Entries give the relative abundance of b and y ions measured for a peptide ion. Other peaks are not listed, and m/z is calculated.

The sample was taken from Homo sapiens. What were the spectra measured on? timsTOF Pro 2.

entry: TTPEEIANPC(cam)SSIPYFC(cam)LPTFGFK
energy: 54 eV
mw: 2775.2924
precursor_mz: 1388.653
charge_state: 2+
peak_mz: [351.2027, 429.1980, 498.2711, 558.2406, 671.3246, 696.3715, 742.3618, 809.4556, 856.4047, 969.4863, 1113.4882, 1116.5547, 1200.5201, 1287.5521, 1376.6708, 1400.6362, 1576.7869]
intensity: [488, 914, 441, 323, 449, 646, 504, 575, 1000, 425, 339, 614, 228, 527, 693, 386, 394]
label: ["y3", "b4", "y4", "b5", "b6", "y6", "b7", "y7", "b8", "y8", "b10", "y9", "b11", "b12", "y11", "b13", "y13"]

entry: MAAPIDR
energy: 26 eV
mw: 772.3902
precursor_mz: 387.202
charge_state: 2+
peak_mz: [274.1220, 403.2299, 484.2588, 500.2827, 571.3198, 642.3569]
intensity: [214, 332, 168, 251, 459, 1000]
label: ["b3", "y3", "b5", "y4", "y5", "y6"]

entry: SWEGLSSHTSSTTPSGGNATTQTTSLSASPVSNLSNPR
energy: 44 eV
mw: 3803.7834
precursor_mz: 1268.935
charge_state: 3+
peak_mz: [660.2988, 747.3308, 815.9234, 983.5269, 1070.5588, 1228.6281]
intensity: [875, 396, 938, 719, 94, 1000]
label: ["b6", "b7", "y16(2+)", "y9", "y10", "y12"]

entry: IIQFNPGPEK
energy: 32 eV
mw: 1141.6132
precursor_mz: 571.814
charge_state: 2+
peak_mz: [355.2340, 373.2082, 430.2296, 527.2824, 641.3253, 788.3937, 916.4523, 996.5149, 1029.5364]
intensity: [483, 323, 453, 1000, 542, 716, 647, 284, 119]
label: ["b3", "y3", "y4", "y5", "y6", "y7", "y8", "b9", "y9"]

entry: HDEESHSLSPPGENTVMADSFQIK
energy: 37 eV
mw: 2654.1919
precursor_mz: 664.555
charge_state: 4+
peak_mz: [511.1783, 511.7123, 560.2387, 598.2103, 608.7651, 622.3559, 637.2758, 701.7971, 737.3828, 808.4199, 822.3013, 858.8766, 935.3854, 939.4604, 1022.4174, 1038.5288]
intensity: [657, 592, 612, 124, 507, 45, 1000, 358, 880, 189, 333, 368, 458, 602, 284, 244]
label: ["b4", "b9(2+)", "b10(2+)", "b5", "b11(2+)", "y5", "b12(2+)", "b13(2+)", "y6", "y7", "b7", "b16(2+)", "b8", "y8", "b9", "y9"]

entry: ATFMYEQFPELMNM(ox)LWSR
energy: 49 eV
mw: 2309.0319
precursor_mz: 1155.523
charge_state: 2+
peak_mz: [561.3143, 614.2643, 708.3497, 822.3927, 871.3655, 953.4332, 1018.4339, 1292.6125, 1439.6810]
intensity: [564, 936, 553, 830, 702, 660, 1000, 468, 521]
label: ["y4", "b5", "y5", "y6", "b7", "y7", "b8", "y10", "y11"]

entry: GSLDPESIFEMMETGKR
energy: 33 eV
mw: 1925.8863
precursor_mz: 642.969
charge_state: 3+
peak_mz: [258.1448, 360.2354, 373.1718, 461.2831, 470.2245, 491.2282, 564.7625, 590.3256, 599.2672, 621.3045, 664.8205, 721.3661, 729.3418, 777.8682, 799.3832, 835.3817, 852.4066, 891.9237, 981.4492, 1128.5176, 1241.6017, 1328.6337, 1457.6763]
intensity: [180, 264, 226, 266, 202, 176, 439, 472, 127, 235, 196, 574, 213, 1000, 187, 338, 255, 266, 180, 336, 77, 138, 134]
label: ["b3", "y3", "b4", "y4", "b5", "y8(2+)", "y9(2+)", "y5", "b6", "y10(2+)", "y11(2+)", "y6", "y12(2+)", "y13(2+)", "b8", "y14(2+)", "y7", "y15(2+)", "y8", "y9", "y10", "y11", "y12"]

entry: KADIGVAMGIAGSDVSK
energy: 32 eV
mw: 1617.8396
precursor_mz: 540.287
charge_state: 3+
peak_mz: [328.1923, 333.2133, 422.2233, 428.2504, 448.2402, 485.2718, 535.2722, 584.3402, 592.2937, 655.3774, 663.3308, 776.4149, 786.4178, 833.4363, 843.4393, 956.5234, 964.4768, 1084.5819]
intensity: [573, 86, 539, 332, 461, 435, 271, 336, 686, 910, 1000, 517, 254, 582, 948, 341, 224, 168]
label: ["b7(2+)", "y3", "b9(2+)", "b4", "y4", "b5", "y5", "b6", "y6", "b7", "y7", "y8", "b8", "y9", "b9", "b10", "y10", "b12"]

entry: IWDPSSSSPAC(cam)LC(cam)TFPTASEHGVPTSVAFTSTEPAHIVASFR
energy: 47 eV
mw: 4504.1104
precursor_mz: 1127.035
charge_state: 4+
peak_mz: [415.1976, 499.2825, 512.2504, 579.3250, 686.3144, 773.3464, 860.3785, 900.5050, 997.5578, 1009.5208, 1028.4684, 1087.5657, 1126.6003, 1227.6481, 1596.2261]
intensity: [253, 1000, 207, 693, 447, 493, 593, 253, 433, 753, 367, 527, 133, 60, 60]
label: ["b3", "y9(2+)", "b4", "y5", "b6", "b7", "b8", "y8", "y9", "y19(2+)", "b10", "y21(2+)", "y10", "y11", "b30(2+)"]

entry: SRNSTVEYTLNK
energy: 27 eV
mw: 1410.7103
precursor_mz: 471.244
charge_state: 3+
peak_mz: [319.6790, 469.2223, 633.3097, 638.3508, 645.3315, 767.3934, 774.3741]
intensity: [893, 587, 686, 322, 1000, 521, 322]
label: ["y5(2+)", "b8(2+)", "b11(2+)", "y5", "b6", "y6", "b7"]

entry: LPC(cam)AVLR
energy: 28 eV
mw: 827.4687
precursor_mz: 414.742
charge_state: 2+
peak_mz: [387.2714, 458.3085, 541.2803, 618.3392, 715.3920]
intensity: [266, 416, 205, 1000, 809]
label: ["y3", "y4", "b5", "y5", "y6"]

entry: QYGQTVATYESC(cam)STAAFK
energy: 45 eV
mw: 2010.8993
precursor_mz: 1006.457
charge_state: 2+
peak_mz: [292.1292, 349.1506, 477.2092, 537.3031, 578.2569, 624.3351, 677.3253, 748.3624, 784.3658, 849.4101, 871.3978, 1000.4404, 1012.4734, 1163.5038, 1264.5514, 1335.5885, 1434.6570, 1535.7046]
intensity: [621, 495, 737, 758, 968, 748, 242, 1000, 653, 758, 474, 642, 653, 947, 779, 653, 874, 200]
label: ["b2", "b3", "b4", "y5", "b5", "y6", "b6", "b7", "y7", "b8", "y8", "y9", "b9", "y10", "y11", "y12", "y13", "y14"]

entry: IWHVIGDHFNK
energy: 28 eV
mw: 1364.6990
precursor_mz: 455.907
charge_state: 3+
peak_mz: [261.1557, 300.1707, 408.2242, 415.7114, 437.2296, 479.7483, 533.7751, 536.2980, 545.2831, 626.8147, 660.3100, 717.3315, 821.4305, 830.4155, 929.4839, 1066.5428]
intensity: [345, 296, 563, 408, 379, 466, 597, 520, 665, 456, 413, 1000, 622, 262, 641, 301]
label: ["y2", "b2", "y3", "y7(2+)", "b3", "b8(2+)", "y9(2+)", "b4", "y4", "y10(2+)", "y5", "y6", "b7", "y7", "y8", "y9"]

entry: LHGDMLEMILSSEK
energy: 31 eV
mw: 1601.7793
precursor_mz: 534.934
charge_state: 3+
peak_mz: [423.1987, 450.2195, 554.2391, 563.3035, 667.3232, 676.3876, 796.3658, 807.4280, 927.4063, 936.4706]
intensity: [547, 417, 547, 611, 684, 317, 1000, 158, 79, 684]
label: ["b4", "y4", "b5", "y5", "b6", "y6", "b7", "y7", "b8", "y8"]